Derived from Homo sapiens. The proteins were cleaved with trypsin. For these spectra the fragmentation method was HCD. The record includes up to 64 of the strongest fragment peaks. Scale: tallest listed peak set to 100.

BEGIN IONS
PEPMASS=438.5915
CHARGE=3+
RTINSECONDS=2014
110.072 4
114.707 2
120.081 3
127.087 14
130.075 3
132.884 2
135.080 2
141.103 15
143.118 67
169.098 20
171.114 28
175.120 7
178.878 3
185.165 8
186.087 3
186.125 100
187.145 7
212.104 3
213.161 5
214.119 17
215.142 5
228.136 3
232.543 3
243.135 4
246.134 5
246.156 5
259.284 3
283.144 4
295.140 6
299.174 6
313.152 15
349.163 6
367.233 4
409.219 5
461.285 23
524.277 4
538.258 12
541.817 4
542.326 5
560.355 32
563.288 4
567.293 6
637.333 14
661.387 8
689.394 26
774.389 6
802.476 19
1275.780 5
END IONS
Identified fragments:
- a2, 186.125
- GI-CO internal, 143.118
- y5, 560.355
- GI internal, 171.114
- y6, 689.394
- y4, 461.285
- y7, 802.476
- b2, 214.119
- y1, 175.120
- QGI internal, 299.174
- LE-CO internal, 215.142
- y2, 246.156
- LE internal, 243.135
- y10-H2O++, 541.817
- VQ internal, 228.136
- QG internal, 186.087
Call: NVQGILEVSKAR
Confidence in the match: almost certain
Could also be: n/a
PTMs: none | Formula: C56H100N18O18 | Monoisotopic mass: 1312.7463 Da | Mass error: +4.8 ppm | Explained intensity: 63% | Bond coverage: 7 of 11 | Order not shown by the fragments: N1-V2, Q3-I5, S9-K10